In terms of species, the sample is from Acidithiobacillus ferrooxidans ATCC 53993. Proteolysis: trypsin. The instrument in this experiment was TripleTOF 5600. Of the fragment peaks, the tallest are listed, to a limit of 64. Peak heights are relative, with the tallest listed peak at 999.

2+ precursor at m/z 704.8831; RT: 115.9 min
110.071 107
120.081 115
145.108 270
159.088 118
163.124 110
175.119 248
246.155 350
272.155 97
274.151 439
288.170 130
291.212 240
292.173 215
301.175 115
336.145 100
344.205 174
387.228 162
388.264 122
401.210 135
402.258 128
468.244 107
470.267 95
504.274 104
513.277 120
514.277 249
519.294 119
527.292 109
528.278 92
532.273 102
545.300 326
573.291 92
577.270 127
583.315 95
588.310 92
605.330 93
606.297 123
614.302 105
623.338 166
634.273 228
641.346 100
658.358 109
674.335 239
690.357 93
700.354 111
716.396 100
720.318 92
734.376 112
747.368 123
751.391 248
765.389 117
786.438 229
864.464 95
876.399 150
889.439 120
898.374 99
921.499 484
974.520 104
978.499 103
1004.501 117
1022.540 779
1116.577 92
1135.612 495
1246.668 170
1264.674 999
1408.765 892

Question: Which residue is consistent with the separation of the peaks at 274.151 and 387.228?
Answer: Measured gap 113.077 versus residue mass 113.084: a match to leucine or isoleucine (L/I).

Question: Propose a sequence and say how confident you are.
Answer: [iTRAQ4plex]-EITGIQMGFLR (almost certain, 99%)

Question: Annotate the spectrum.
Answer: 175.119 [y1 +R]; 623.338 [y5]; 751.391 [y6 +Q]; 864.464 [y7 +I]; 921.499 [y8 +G]; 1022.540 [y9 +T]; 1135.612 [y10 +I]; 274.151 [b1 +[iTRAQ4plex]-E]; 387.228 [b2 +I]; 545.300 [b4 +TG]; 786.438 [b6 +IQ]; 974.520 [b8 +MG]; 606.297 [y5-NH3]; 734.376 [y6-NH3]; 470.267 [b3-H2O]; 527.292 [b4-H2O]; 246.155 [a1]; 1408.765 [precursor]; 120.081 [immonium F]; 145.108 [whole tag]